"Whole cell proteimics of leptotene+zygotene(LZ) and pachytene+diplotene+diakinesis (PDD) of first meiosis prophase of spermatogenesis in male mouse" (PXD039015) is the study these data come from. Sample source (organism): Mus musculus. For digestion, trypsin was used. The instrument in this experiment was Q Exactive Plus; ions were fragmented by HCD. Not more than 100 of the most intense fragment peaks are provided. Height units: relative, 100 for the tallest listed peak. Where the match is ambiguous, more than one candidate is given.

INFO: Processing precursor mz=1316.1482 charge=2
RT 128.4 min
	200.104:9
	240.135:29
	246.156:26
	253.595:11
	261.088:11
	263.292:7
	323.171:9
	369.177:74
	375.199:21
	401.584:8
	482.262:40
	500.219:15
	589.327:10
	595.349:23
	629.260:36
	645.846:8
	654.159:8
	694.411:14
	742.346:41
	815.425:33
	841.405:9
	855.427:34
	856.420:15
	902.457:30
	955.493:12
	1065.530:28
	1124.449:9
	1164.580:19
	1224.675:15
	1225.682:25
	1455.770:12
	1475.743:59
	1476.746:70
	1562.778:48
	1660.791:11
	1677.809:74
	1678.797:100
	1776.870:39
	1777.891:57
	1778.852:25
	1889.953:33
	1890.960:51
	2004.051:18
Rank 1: MEPAAEILVDSPDVVYSPETIEAR
Confidence: high, 99%
Elemental formula: C115H183N27O41S
Intensity explained: 70%
Bonds covered: 15 of 23
Organism: Mus musculus
Precursor neutral mass: 2630.282 Da
Assigned peaks: 240.135 = internal PAA; 246.156 = y2; 261.088 = b2; 369.177 = internal EPAA; 375.199 = y3; 482.262 = internal PAAEI; 500.219 = b5; 589.327 = y5; 595.349 = internal PAAEIL; 629.260 = b6; 742.346 = b7; 815.425 = y7; 855.427 = b8; 902.457 = y8; 1065.530 = y9; 1164.580 = y10; 1475.743 = y13; 1476.746 = y13 M+1; 1562.778 = y14; 1660.791 = y15-NH3; 1677.809 = y15; 1776.870 = y16; 1889.953 = y17; 1890.960 = y17 M+1